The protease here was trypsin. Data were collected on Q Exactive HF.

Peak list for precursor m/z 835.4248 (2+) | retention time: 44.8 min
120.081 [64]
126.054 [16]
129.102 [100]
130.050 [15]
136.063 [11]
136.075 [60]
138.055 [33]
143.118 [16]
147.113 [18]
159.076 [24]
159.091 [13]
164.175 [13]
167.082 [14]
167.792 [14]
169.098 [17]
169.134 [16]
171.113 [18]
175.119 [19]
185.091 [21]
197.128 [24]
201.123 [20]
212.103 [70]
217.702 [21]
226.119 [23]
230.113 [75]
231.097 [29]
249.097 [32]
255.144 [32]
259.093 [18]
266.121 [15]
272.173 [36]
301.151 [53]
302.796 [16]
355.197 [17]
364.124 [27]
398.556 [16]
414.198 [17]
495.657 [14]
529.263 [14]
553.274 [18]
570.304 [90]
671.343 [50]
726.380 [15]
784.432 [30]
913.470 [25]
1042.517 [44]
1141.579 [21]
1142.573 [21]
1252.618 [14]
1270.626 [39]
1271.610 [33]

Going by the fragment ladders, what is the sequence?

The precursor ion (m/z 835.4248, charge 2+) has a neutral mass of 1668.835 Da.

y series, C-terminal residue first, counted from water plus a proton (19.018):
y1 175.119: +156.101 = R
y2 272.173: +97.054 = P
y(n) 570.304: +298.131 = an open gap
y(n) 671.343: +101.039 = T
y(n) 784.432: +113.089 = L/I
y(n) 913.470: +129.038 = E
y(n) 1042.517: +129.047 = E
y(n) 1141.579: +99.062 = V
y(n) 1270.626: +129.047 = E
From the last y ion up to MH+: 399.22 = an open gap

The b ladder begins at 1.007 (a proton) and is read from the N-terminus:
b2 159.076: +158.069 = possibly A + S, or G + T
b3 230.113: +71.037 = A
b4 301.151: +71.038 = A
b6 529.263: +228.112 = possibly D + L/I, or E + V, or M + P

Between the cleavages of b 301.151 and y 1270.626, by the precursor mass: 99.07 = V

So far the sequence reads <158.069>AAVEVEELT<298.131>PR, with masses in place of the unread parts. I and L are not distinguished.

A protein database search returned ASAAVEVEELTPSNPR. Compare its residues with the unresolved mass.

AS weighs 158.069, for the gap of 158.069.
PSN weighs 298.128, for the gap of 298.131.
The peptide's calculated mass is 1668.832 Da.

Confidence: 0.99
What each peak is: int(AV-CO) at 143.12 | b2 at 159.08 | int(PS-H2O) at 167.08 | int(AV) at 171.11 | y1 at 175.12 | int(PS) at 185.09 | b3-H2O at 212.10 | b3 at 230.11 | int(EE-CO) at 231.10 | y2-NH3 at 255.14 | int(EE) at 259.09 | y2 at 272.17 | b4 at 301.15 | b6 at 529.26 | y5-NH3 at 553.27 | y5 at 570.30 | y6 at 671.34 | y7 at 784.43 | y8 at 913.47 | y9 at 1042.52 | y10 at 1141.58 | y10 13C at 1142.57 | y11-H2O at 1252.62 | y11 at 1270.63